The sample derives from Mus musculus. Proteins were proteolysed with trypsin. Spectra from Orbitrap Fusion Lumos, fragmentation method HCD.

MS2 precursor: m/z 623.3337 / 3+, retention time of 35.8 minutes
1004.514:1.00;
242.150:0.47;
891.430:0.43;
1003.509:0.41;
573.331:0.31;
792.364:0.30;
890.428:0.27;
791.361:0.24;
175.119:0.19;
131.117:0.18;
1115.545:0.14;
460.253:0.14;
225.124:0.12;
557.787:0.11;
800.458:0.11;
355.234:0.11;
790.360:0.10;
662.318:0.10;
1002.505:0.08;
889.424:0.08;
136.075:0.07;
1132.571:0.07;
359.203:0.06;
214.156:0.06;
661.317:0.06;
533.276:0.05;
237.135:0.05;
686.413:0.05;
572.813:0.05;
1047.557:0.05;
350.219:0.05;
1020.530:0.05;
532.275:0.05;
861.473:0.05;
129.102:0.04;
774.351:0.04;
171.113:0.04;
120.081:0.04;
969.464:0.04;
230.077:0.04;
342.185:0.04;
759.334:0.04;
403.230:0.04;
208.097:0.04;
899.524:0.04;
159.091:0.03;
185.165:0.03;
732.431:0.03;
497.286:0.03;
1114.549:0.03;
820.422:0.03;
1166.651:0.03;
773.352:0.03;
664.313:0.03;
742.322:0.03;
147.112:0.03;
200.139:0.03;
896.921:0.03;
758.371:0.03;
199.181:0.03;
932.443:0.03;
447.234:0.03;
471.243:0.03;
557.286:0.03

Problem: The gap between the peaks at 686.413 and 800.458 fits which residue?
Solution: The gap is 114.045, which matches asparagine (N), residue mass 114.043.

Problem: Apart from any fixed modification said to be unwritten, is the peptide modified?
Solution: No, none.

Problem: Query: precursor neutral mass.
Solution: With 1.00728 as the proton mass, (m/z − 1.00728) × 3 = 1866.979 Da.

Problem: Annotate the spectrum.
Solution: 175.119 [y1]; 230.077 [b2]; 359.203 [y3]; 460.253 [y4]; 573.331 [y5]; 686.413 [y6]; 759.334 [b7]; 800.458 [y7]; 899.524 [y8]; 969.464 [b9]

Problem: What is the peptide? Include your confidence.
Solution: DNTENKGPIVNIITPSR
Estimated confidence: high
Further peaks fit a co-eluting peptide: IQLVEEELDR, 2+, precursor 622.33. Ions: 242.150 [b2]; 355.234 [b3]; 403.230 [y3]; 532.275 [y4]; 661.317 [y5]; 790.360 [y6]; 889.424 [y7]; 1002.505 [y8]